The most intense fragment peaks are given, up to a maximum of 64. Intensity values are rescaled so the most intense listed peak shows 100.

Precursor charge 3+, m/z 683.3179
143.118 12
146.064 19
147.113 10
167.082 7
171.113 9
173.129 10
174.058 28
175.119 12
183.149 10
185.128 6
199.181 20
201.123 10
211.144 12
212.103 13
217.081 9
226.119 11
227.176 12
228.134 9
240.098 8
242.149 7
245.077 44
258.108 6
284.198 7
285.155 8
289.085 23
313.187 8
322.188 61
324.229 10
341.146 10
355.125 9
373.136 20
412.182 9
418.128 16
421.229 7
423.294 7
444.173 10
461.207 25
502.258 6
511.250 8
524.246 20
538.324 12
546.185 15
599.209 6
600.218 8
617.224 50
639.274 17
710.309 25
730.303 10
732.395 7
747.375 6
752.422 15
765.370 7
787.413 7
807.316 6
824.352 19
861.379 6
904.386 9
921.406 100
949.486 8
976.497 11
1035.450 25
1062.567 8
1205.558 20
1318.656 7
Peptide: (ac)-MDEQALLGLNPNADSDFR
Match probability: 99%
Other candidates: n/a
PTMs: acetylation on the N-terminus | Formula: C86H134N24O32S | Precursor mass error: +0.1 ppm | Backbone bonds with an ion: 15 of 17 | Protein match: Exportin-T (XPOT, O43592) | Location: 1-18 | Taxon: Homo sapiens | Order not shown by the fragments: G8-L9, S15-D16
Assignments:
ion	m/z
y1	175.119
y2	322.188
y4	524.246
y5	639.274
y6	710.309
y7	824.352
y8	921.406
y8++	461.207
y9	1035.450
y11	1205.558
b1	174.058
b2	289.085
b3	418.128
b4	546.185
b5	617.224
b6	730.303
y8-NH3	904.386
b5-H2O	599.209
a1	146.064
int LG-CO	143.118
int LG	171.113
int AL	185.128
int LL-CO	199.181
int NP	212.103
int DE-CO	217.081
int LL	227.176
int LN	228.134
int EQ-H2O	240.098
int DE	245.077
int EQ	258.108
int LLG	284.198
int GLN	285.155
int QAL	313.187
int DEQ-H2O	355.125
int DEQ	373.136
int DEQA	444.173

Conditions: Source species: Homo sapiens. Recorded for this sample: material: high-grade serous ovarian tumour tissue; clinical group: high-grade serous ovarian cancer. Protein cleavage by trypsin. Peptide fragmentation: HCD.